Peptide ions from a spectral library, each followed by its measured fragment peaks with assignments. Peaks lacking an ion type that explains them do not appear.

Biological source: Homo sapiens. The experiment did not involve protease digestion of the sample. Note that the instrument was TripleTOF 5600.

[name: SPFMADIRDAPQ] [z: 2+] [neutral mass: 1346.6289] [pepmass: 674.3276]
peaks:
[157.095]=31 (a2+);[244.129]=50 (y2+);[332.159]=56 (b3+);[463.197]=23 (b4+);[699.379]=80 (y6+);[814.411]=51 (y7+);[885.447]=100 (y8+);[999.464]=15 (y9-NH3+);[1016.442]=23 (b9-NH3+);[1016.478]=62 (y9+);
[1033.496]=31 (b9+);[1104.520]=51 (b10+);[1163.544]=40 (y10+);[1260.609]=16 (y11+)
Probability: 99%

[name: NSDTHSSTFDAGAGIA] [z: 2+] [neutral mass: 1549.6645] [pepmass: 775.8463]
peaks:
[203.135]=12 (y2+);[555.224]=11 (b5+);[610.739]=21 (b12++);[642.262]=15 (b6+);[646.262]=12 (b13++);[674.789]=29 (b14++);[731.319]=12 (b15++);[812.324]=28 (b8-H2O+);[830.338]=24 (b8+);[959.378]=16 (b9-H2O+);
[977.401]=21 (b9+);[1074.418]=13 (b10-H2O+);[1092.417]=20 (b10+);[1163.475]=31 (b11+);[1202.471]=30 (b12-H2O+);[1220.480]=57 (b12+);[1273.489]=18 (b13-H2O+);[1291.513]=29 (b13+);[1330.525]=41 (b14-H2O+);[1348.544]=100 (b14+);
[1550.681]=17 (precursor+)
Probability: 99%

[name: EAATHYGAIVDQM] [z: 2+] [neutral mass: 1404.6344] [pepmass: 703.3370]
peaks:
[110.072]=26 (immonium H);[260.107]=54 (y2-H2O+);[292.131]=24 (YGA internal);[429.194]=23 (HYGA internal);[492.225]=44 (y4+);[510.229]=30 (b5+);[673.300]=28 (b6+);[712.312]=40 (b7-H2O+);[730.315]=32 (b7+);[783.343]=58 (b8-H2O+);
[801.359]=88 (b8+);[896.418]=34 (y8+);[914.435]=100 (b9+);[995.486]=28 (b10-H2O+);[1013.497]=40 (b10+);[1128.541]=42 (b11+)
Probability: 99%

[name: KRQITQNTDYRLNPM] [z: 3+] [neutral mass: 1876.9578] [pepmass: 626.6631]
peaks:
[247.110]=35 (y2+);[285.206]=15 (b2+);[457.237]=17 (ITQN internal);[547.300]=27 (YRLN internal);[609.403]=14 (b5-H2O+);[755.452]=21 (b6+);[793.401]=43 (y6+);[816.441]=100 (b13++);[869.500]=18 (b7+);[890.441]=13 (y7-H2O+);
[908.429]=53 (y7+);[1009.473]=40 (y8+);[1085.583]=47 (b9+);[1123.525]=35 (y9+);[1404.760]=14 (b11+);[1614.883]=37 (b13-NH3+)
Probability: 99%